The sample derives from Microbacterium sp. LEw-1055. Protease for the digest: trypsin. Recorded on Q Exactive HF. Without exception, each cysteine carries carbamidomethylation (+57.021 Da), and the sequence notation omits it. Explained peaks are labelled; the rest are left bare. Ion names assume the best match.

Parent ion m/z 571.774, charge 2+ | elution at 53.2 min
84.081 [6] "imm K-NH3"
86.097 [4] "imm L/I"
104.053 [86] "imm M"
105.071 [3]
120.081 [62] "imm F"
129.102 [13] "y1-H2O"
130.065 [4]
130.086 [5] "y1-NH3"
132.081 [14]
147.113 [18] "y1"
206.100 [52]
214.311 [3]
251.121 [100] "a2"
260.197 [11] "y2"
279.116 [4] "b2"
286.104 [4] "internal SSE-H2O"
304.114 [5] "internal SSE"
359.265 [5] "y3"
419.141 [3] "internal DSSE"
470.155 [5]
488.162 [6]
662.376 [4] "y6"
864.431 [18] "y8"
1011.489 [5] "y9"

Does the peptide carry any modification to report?
No reportable modification.

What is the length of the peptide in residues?
The peptide is 10 residues long.

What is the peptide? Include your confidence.
MFSDSSEVLK (confident)